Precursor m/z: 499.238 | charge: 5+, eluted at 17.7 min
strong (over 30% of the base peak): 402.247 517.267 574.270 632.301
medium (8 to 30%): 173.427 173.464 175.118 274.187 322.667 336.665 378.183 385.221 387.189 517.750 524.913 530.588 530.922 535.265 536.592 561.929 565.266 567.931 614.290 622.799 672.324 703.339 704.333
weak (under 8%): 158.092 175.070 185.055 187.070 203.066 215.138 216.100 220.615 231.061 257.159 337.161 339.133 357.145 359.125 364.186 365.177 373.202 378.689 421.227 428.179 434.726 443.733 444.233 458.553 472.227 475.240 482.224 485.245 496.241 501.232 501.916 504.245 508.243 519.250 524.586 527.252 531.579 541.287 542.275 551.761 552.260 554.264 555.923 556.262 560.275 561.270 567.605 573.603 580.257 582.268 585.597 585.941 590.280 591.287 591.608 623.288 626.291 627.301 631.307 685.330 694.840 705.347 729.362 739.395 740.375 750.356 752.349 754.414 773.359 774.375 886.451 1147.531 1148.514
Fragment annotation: 632.301 -> y5, 517.267 -> y4, 574.270 -> b9²⁺, 402.247 -> y3, 703.339 -> y6, 175.118 -> y1, 387.189 -> b6²⁺, 530.922 -> b13³⁺, 274.187 -> y2, 672.324 -> b5, 385.221 -> y3-NH3, 614.290 -> y5-H2O, 535.265 -> b4, 565.266 -> b9-H2O²⁺, 336.665 -> b5²⁺, 378.183 -> b6-H2O²⁺, 203.066 -> internal DS, 774.375 -> y7, 444.233 -> b7²⁺ isotope, 443.733 -> b7²⁺, 886.451 -> b7, 215.138 -> internal TL, 1147.531 -> b9, 694.840 -> b11²⁺, 752.349 -> b12²⁺, 685.330 -> y6-H2O, 508.243 -> b8-H2O²⁺, 773.359 -> b6, 378.689 -> y7-H2O²⁺, 434.726 -> b7-H2O²⁺, 216.100 -> internal SQ, 573.603 -> b14³⁺, 231.061 -> internal DD, 175.070 -> internal DS-CO, 158.092 -> y1-NH3, 257.159 -> y2-NH3, 185.055 -> internal DS-H2O, 187.070 -> internal AD
Call: TRNYHTLM[+15.9949]NP[+15.9949]KDSQAADDQVR
Certainty: likely
Runners-up: none

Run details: This sample is of Fusobacterium nucleatum subsp. nucleatum ATCC 23726 origin. Recorded for this sample: strain: ATCC 23726. Digested with trypsin. Fragment spectra were generated by HCD and measured on Orbitrap Fusion.